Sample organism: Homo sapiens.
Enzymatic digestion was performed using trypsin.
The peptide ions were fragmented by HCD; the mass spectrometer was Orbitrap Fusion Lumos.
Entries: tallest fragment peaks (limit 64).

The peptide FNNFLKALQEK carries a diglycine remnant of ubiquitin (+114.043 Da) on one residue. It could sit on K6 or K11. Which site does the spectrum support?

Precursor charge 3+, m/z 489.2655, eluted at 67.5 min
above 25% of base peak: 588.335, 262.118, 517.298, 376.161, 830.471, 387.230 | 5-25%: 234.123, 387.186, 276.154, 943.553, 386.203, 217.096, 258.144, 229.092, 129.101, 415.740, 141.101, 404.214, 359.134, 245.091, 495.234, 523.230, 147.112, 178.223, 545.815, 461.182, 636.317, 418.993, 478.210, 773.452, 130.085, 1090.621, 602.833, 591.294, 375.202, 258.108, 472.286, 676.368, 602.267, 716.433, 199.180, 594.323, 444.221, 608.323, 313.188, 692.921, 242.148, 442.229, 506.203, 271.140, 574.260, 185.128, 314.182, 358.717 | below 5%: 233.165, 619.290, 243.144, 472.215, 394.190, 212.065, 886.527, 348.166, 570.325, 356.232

y2 at 276.154, y4 at 517.298 and y5 at 588.335 will fit K6 but will not fit K11. Result: site K6, FNNFLK(+114.04)ALQEK.

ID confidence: 99%
Peak annotations: {"129.101": "y1-H2O", "130.085": "y1-NH3", "147.112": "y1", "185.128": "int. AL", "229.092": "int. NN", "234.123": "a2", "242.148": "int. LQ", "245.091": "b2-NH3", "258.108": "int. QE", "258.144": "y2-H2O", "262.118": "b2", "276.154": "y2", "313.188": "int. ALQ", "314.182": "int. K(+114.04)A", "348.166": "a3", "356.232": "int. LK(+114.04)", "359.134": "b3-NH3", "375.202": "int. NFL", "376.161": "b3", "386.203": "y3-H2O", "387.186": "y3-NH3", "404.214": "y3", "415.740": "y6++", "442.229": "int. ALQE", "472.286": "y7++", "495.234": "a4", "506.203": "b4-NH3", "517.298": "y4", "523.230": "b4", "545.815": "y8++", "570.325": "y5-H2O", "588.335": "y5", "594.323": "y9-NH3++", "602.833": "y9++", "619.290": "b5-NH3", "636.317": "b5", "830.471": "y6", "943.553": "y7", "1090.621": "y8"}